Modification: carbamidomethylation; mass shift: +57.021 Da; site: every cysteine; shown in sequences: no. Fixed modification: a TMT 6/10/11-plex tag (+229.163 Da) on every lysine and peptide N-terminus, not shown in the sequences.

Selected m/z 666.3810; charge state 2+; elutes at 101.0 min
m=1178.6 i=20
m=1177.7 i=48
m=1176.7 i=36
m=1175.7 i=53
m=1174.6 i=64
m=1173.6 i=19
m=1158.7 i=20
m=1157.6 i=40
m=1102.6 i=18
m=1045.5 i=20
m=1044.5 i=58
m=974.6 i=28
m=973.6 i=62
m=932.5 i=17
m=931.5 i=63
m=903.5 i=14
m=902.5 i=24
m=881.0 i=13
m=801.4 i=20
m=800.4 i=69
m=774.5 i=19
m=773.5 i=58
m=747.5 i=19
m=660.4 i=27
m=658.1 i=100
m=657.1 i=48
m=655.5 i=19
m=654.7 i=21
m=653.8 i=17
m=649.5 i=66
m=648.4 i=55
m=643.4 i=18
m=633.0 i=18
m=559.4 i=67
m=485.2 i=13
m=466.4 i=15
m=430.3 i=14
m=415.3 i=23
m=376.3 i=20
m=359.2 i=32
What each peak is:
660.4 y5
773.5 y6 +L
902.5 y7 +E
973.6 y8 +A
359.2 b1 +E
430.3 b2 +A
559.4 b3 +E
800.4 b5 +LQ
931.5 b6 +M
1044.5 b7 +L
1157.6 b8 +L
643.4 y5-NH3
657.1 parent-H2O(2+)
774.5 y6 iso1
801.4 b5 iso1
903.5 y7 iso1
932.5 b6 iso1
974.6 y8 iso1
1045.5 b7 iso1
1158.7 b8 iso1
Shortlist: {"EAELQMLLR": "near certain, 99%"}
Mods: only the fixed ones
Chemical formula: C55[13C]4H103N14[15N]O17S
Calculated mass: 1330.7482 Da
Precursor mass error: -0.5 ppm
Matched intensity: 52%
Bonds covered: 8 of 8

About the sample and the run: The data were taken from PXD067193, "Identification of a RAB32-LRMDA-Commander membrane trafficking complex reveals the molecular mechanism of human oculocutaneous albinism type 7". Source species: Homo sapiens. GFP-trap pulldowns from stably transduced cells; on-bead reduction, alkylation, trypsin digestion; TMT 10plex/TMTpro16 labelling, pooling, high-pH RP fractionation; nano-LC Orbitrap Fusion SPS-MS3 data-dependent acquisition; Proteome Discoverer quantification. Sample conditions: material: GFP-trap pulldown from cultured cells; treatment: GFP-trap pull-down; method: TMT 10plex, high-pH fractionated, SPS-MS3, Proteome Discoverer result file. Digestion protease: trypsin. Fragmentation | CID. Fragment masses are of low resolution, good to about 0.5 m/z.